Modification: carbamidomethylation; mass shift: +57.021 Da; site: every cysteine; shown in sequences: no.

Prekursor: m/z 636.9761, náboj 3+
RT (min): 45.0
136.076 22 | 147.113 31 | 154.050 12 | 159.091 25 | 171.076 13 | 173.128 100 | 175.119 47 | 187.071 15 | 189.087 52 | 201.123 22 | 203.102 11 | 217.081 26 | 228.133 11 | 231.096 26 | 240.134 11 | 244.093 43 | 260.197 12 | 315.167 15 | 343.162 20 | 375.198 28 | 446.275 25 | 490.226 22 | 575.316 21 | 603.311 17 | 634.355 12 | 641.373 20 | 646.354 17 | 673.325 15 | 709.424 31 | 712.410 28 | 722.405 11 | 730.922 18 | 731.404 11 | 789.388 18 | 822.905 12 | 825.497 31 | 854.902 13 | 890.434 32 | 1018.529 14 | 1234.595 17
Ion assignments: [(175.119, "y1 +R"), (375.198, "y3 +AE"), (490.226, "y4 +D"), (603.311, "y5 +L"), (789.388, "y6 +W"), (890.434, "y7 +T"), (1018.529, "y8 +K"), (1234.595, "y10 +SE"), (217.081, "b2 +SE"), (673.325, "y11-17^2+"), (189.087, "a2"), (315.167, "VQS internal"), (159.091, "imm W")]
Plausible peptides:
- SETEVQSEKTWLDAER picked at isotope +1, 90%
PTMs: none
Elemental formula: C80H126N22O32
Calculated mass: 1906.8908 Da
Matched intensity: 35%
Backbone bonds with an ion: 9 of 15
Observed mass: 1907.906 Da (M+1 peak)

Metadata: The sample material stems from Dreissena polymorpha. The study looks for immune proteins of the zebra mussel Dreissena polymorpha by exposing pooled hemolymph ex vivo for 4 h to the protozoan Cryptosporidium parvum or to RNA poly I:C (a virus mimic), against unexposed controls. Hemocytes and plasma were analysed separately by label-free shotgun proteomics, with five replicates per condition and compartment. For digestion, trypsin was used. Note that the instrument was Q Exactive HF.